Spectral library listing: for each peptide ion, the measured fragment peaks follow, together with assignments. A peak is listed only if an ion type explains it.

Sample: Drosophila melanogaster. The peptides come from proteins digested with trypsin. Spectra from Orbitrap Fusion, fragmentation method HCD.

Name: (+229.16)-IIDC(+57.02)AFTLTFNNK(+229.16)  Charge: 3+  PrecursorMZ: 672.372
949.500:164 "b6+"
802.432:514 "b5+"
751.428:107 "y4+"
731.395:322 "b4+"
604.362:272 "y3+"
587.338:95 "y3-NH3+"
571.365:239 "b3+"
490.319:134 "y2+"
456.338:135 "b2+"
376.275:236 "y1+"
343.254:183 "b1+"
315.259:119 "a1+"
230.170:771 "tag ion"
133.043:113 "C(cam) immonium"
120.081:1000 "F immonium"
Assignment confidence: high, 99%

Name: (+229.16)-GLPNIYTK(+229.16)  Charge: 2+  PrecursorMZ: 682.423
964.563:491 "y6+"
640.388:271 "y3+"
611.373:311 "b4+"
477.322:179 "y2+"
400.275:475 "b2+"
376.277:145 "y1+"
372.281:526 "a2+"
287.191:299 "b1+"
230.169:1000 "tag ion"
136.076:143 "Y immonium"
Assignment confidence: high, 99%

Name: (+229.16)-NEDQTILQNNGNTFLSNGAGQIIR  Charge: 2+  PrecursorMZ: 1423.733
1916.990:107 "y18+"
1804.907:197 "y17+ 13C"
1803.908:110 "y17+"
1676.850:203 "y16+ 13C"
1675.848:150 "y16+"
1562.808:126 "y15+ 13C"
1561.805:91 "y15+"
1448.765:133 "y14+ 13C"
1447.763:107 "y14+"
1415.230:84 "precursor-NH3++"
1175.653:96 "y11+"
1171.614:135 "b8+"
1043.556:293 "b7+"
1028.584:124 "y10+"
930.472:496 "b6+"
915.500:218 "y9+"
912.461:140 "b6-H2O+"
902.477:157 "a6+"
828.466:107 "y8+"
817.388:697 "b5+"
799.377:147 "b5-H2O+"
789.393:196 "a5+"
716.340:405 "b4+"
714.424:190 "y7+"
688.345:116 "a4+"
588.282:1000 "b3+"
586.366:86 "y5+"
473.255:242 "b2+"
445.260:139 "a2+"
344.213:260 "b1+"
230.170:491 "tag ion"
175.119:409 "y1+"
Assignment confidence: high, 99%